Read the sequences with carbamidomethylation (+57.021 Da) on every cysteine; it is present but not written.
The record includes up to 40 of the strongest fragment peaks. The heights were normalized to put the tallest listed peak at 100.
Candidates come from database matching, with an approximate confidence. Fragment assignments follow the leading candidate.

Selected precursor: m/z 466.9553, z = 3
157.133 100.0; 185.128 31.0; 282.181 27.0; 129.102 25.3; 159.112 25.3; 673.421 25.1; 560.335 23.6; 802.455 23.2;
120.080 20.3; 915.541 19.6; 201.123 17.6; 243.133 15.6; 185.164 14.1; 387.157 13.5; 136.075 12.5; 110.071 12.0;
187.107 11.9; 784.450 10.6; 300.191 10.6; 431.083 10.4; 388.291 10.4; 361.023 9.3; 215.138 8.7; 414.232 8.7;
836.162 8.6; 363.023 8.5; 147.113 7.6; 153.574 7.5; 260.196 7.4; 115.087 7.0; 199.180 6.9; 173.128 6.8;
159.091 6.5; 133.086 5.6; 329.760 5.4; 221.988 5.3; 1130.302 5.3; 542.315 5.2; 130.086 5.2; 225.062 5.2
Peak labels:
  147.113 y1 +K
  260.196 y2 +L
  388.291 y3 +K
  560.335 y5 +GD
  673.421 y6 +L
  802.455 y7 +E
  915.541 y8 +I
  185.128 b2 +AL
  129.102 y1-18
  130.086 y1-17
  784.450 y7-18
  542.315 y10-18^2+
  157.133 a2
  159.112 int. SV-28
  173.128 int. LS-28
  187.107 int. SV
  201.123 int. LS
  215.138 int. IE-28
  243.133 int. IE
  282.181 int. LSV-18
  300.191 int. LSV
  414.232 int. LGDK
Candidates: {"ALLSVIELGDKLK": 0.99}
Modifications: none
Elemental formula: C64H115N15O19
Bonds covered: 8 of 12
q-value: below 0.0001
Taxon: Nitrospira moscoviensis
Measured neutral mass: 1397.844 Da
Order taken from the database: A1-L2, L3-V5, G9-D10

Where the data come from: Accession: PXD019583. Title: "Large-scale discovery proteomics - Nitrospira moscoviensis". The sample was obtained from Nitrospira moscoviensis. Sample conditions: run type: fraction series; strain: M-1; genome: NZ_CP011801.1; material: cells; medium: NOB mineral salts medium with nitrite; setting: membrane bioreactor, steady state; extract: soluble protein fraction, high pH reversed-phase fractionated; fraction: high pH fraction 8. Digestion was done with trypsin. Instrument | Q Exactive.